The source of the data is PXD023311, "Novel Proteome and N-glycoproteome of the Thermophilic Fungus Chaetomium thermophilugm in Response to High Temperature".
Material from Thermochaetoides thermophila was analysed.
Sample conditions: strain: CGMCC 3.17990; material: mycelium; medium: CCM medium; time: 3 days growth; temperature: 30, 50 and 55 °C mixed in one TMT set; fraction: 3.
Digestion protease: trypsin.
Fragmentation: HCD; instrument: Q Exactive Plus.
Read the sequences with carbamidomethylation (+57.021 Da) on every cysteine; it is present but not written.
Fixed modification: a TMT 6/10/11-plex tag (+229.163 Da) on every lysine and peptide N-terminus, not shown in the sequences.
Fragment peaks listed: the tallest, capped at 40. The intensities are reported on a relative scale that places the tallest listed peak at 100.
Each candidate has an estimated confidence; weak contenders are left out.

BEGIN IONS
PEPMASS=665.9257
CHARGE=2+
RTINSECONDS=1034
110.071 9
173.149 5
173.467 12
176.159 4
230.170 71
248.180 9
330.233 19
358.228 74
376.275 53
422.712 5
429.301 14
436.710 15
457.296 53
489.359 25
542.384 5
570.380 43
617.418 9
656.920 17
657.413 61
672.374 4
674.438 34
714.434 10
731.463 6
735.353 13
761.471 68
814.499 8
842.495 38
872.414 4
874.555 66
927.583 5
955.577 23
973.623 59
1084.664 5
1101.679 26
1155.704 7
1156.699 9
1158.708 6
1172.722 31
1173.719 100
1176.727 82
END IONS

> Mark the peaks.
376.28 = y1+ +K, 489.36 = y2+ +I, 617.42 = y3+ +Q, 674.44 = y4+ +G, 761.47 = y5+ +S, 874.56 = y6+ +L, 973.62 = y7+ +V, 358.23 = b1+ +Q, 457.30 = b2+ +V, 570.38 = b3+ +L, 657.41 = b4+ +S, 714.43 = b5+ +G, 842.50 = b6+ +Q, 955.58 = b7+ +I, 330.23 = a1+, 429.30 = a2+, 542.38 = a3+, 814.50 = a6+, 927.58 = a7+, 656.92 = prec-H2O++, 230.17 = whole tag

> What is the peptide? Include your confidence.
QVLSGQIK (very high, 99%)